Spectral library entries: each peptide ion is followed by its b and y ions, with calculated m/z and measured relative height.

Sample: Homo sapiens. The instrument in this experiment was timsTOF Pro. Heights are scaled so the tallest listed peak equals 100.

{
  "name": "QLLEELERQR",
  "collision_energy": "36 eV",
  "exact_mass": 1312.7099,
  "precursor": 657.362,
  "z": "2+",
  "moz": [303.178,355.234,459.279,588.321,701.405,830.448,959.490,1011.547,1072.575,1139.605],
  "height": [75,74,61,100,59,86,92,68,50,22],
  "label": ["y2","b3","y3","y4","y5","y6","y7","b8","y8","b9"]
}

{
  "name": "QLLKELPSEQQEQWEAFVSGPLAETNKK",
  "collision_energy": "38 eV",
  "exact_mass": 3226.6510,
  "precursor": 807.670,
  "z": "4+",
  "moz": [355.234,389.251,411.758,450.761,479.272,490.298,522.788,572.322,612.372,619.341,647.854,690.378,725.456,745.896,803.462,822.508,838.936,869.444,900.515,902.965,909.540,933.965,957.536,967.486,969.484,1031.516,1038.583,1044.568,1095.545,1143.637,1166.642,1361.742],
  "height": [69,65,89,78,99,84,73,66,51,37,56,57,78,100,49,37,93,63,72,49,19,22,37,61,69,57,42,46,62,52,39,33],
  "label": ["b3","y3","b7^2+","y8^2+","y9^2+","y4","y10^2+","y11^2+","b5","y5","b11^2+","y6","b6","y14^2+","y7","b7","y15^2+","b14^2+","y8","y16^2+","b8","b15^2+","y9","y17^2+","b16^2+","y18^2+","b9","y10","y19^2+","y11","b10","y13"]
}

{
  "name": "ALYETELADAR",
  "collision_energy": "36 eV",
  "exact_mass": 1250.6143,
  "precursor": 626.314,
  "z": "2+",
  "moz": [432.220,477.234,545.304,674.347,707.325,775.394,904.437,1067.500],
  "height": [76,47,56,72,38,100,79,63],
  "label": ["y4","b4","y5","y6","b6","y7","y8","y9"]
}

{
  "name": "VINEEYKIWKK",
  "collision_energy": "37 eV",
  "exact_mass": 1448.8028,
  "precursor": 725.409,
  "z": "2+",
  "moz": [275.208,461.287,574.371,865.529,989.530,994.572,1175.609,1237.658],
  "height": [66,52,100,68,57,30,73,77],
  "label": ["y2","y3","y4","y6","b8","y7","b9","y9"]
}

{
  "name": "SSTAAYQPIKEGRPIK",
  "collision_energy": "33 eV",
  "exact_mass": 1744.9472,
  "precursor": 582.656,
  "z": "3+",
  "moz": [414.259,519.327,570.372,699.415,700.406,735.925,827.510,1328.769],
  "height": [85,100,7,44,76,41,36,72],
  "label": ["y7^2+","y9^2+","y5","y6","y12^2+","y13^2+","y7","y11"]
}

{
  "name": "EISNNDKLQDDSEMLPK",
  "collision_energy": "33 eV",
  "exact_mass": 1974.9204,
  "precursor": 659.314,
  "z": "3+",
  "moz": [244.166,357.250,488.290,704.365,709.845,823.888,867.404,914.458,915.415,934.419,1062.477,1175.561],
  "height": [16,66,64,80,98,79,100,55,56,59,80,72],
  "label": ["y2","y3","y4","y6","y12^2+","y14^2+","y15^2+","b8","b16^2+","y8","y9","y10"]
}

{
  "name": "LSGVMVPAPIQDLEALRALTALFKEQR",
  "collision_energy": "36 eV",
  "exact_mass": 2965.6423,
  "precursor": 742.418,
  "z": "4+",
  "moz": [357.213,684.375,707.383,820.468,823.473,937.528,992.552,1001.558,1058.100,1106.626,1142.145,1190.671],
  "height": [65,50,54,34,61,80,8,51,55,88,100,38],
  "label": ["b4","b7","y5","y6","y14^2+","y16^2+","y8","y17^2+","y18^2+","y19^2+","y20^2+","y21^2+"]
}

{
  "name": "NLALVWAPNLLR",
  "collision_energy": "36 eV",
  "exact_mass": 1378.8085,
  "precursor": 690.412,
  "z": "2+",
  "moz": [228.134,299.171,412.255,511.324,612.383,683.420,768.440,869.499,968.568,1081.652,1092.620,1152.689],
  "height": [34,31,34,41,17,84,32,100,88,29,21,39],
  "label": ["b2","b3","b4","b5","y5","y6","b7","y7","y8","y9","b10","y10"]
}

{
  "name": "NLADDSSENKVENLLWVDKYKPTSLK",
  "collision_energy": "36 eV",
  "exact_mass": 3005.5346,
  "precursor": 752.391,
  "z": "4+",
  "moz": [299.171,482.795,545.329,673.424,682.882,836.488,852.988,917.509,1088.112,1178.678],
  "height": [100,64,53,44,85,9,57,69,8,73],
  "label": ["b3","y8^2+","y5","y6","y11^2+","y7","y14^2+","y15^2+","y18^2+","y10"]
}

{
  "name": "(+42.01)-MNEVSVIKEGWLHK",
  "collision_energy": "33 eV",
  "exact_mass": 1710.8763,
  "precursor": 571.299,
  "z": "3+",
  "moz": [284.172,397.256,505.793,598.843,648.377,702.313,712.898,769.399,769.920,897.494,1010.578,1109.647,1196.679,1424.790],
  "height": [37,52,59,49,100,8,41,67,63,31,38,30,49,7],
  "label": ["y2","y3","y8^2+","y10^2+","y11^2+","b6","y12^2+","y6","y13^2+","y7","y8","y9","y10","y12"]
}